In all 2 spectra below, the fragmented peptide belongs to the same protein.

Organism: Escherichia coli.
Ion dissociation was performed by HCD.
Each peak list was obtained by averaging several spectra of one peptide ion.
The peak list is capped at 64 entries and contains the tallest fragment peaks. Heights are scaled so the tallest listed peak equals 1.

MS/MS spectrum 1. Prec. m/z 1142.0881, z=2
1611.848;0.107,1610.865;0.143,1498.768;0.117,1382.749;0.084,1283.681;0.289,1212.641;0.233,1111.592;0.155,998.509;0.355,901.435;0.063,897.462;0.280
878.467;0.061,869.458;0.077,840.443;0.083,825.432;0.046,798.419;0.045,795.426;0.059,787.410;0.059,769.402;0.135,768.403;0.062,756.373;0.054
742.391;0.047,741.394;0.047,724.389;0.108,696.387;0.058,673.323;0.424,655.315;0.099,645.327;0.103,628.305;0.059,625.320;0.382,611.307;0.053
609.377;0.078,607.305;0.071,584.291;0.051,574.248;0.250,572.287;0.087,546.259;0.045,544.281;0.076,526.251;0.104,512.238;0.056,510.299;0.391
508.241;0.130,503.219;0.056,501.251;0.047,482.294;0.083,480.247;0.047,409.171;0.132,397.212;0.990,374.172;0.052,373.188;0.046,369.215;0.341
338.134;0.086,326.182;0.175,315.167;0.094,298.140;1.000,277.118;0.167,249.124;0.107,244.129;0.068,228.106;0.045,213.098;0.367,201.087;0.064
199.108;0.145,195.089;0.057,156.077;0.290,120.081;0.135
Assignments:
156.077	y1
213.098	y2
326.182	y3
510.299	y5
609.377	y6
769.402	y7
840.443	y8
897.462	y9
998.509	y10
1111.592	y11
1212.641	y12
1283.681	y13
1382.749	y14
1610.865	y16
277.118	b2
374.172	b3
503.219	b4
574.248	b5
673.323	b6
901.435	b8
195.089	y2-H2O
655.315	b6-H2O
768.403	b7-H2O
249.124	a2
546.259	a5
645.327	a6
201.087	EA internal
298.140	PEA internal
373.188	C[Carbamidomethyl]VI internal
397.212	PEAV internal
625.320	PEAVID internal
120.081	imm F
1611.848	y16 isotope
Match: FEPEAVIDVATLTGAC[Carbamidomethyl]VIALGH (99%)

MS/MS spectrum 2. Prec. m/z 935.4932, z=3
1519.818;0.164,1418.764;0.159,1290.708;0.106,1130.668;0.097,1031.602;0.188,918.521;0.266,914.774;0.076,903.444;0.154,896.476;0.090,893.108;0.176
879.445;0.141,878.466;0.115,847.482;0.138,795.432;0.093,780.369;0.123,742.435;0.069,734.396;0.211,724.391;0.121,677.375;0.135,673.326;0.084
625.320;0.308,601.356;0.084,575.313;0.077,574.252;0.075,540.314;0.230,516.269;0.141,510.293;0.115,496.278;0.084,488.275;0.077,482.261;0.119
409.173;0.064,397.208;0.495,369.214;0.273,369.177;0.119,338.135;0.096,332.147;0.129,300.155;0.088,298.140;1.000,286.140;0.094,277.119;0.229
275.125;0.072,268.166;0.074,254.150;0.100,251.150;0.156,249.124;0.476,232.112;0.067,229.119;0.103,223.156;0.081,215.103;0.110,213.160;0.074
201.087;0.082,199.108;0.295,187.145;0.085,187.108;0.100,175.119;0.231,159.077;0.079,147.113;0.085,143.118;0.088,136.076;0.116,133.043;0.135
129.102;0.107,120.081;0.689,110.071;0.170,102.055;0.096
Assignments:
540.314	y5
677.375	y6
734.396	y7
847.482	y8
918.521	y9
1031.602	y10
1130.668	y11
1290.708	y12
1418.764	y14
1519.818	y15
277.119	b2
574.252	b5
673.326	b6
249.124	a2
286.140	DVA internal
298.140	PEA internal
300.155	EAV internal
332.147	GHH internal
397.208	PEAV internal
510.293	PEAVI internal
625.320	PEAVID internal
102.055	imm E
110.071	imm H
120.081	imm F
133.043	imm C(cam)
Match: FEPEAVIDVATLTGAC[Carbamidomethyl]VIALGHHITGL (99%)

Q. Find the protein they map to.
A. Cytosol aminopeptidase (pepA, P68767).

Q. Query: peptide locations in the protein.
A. FEPEAVIDVATLTGACVIALGH (369-390), FEPEAVIDVATLTGACVIALGHHITGL (369-395).

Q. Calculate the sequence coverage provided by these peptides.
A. Residue count: 27 covered of 503 total (5%).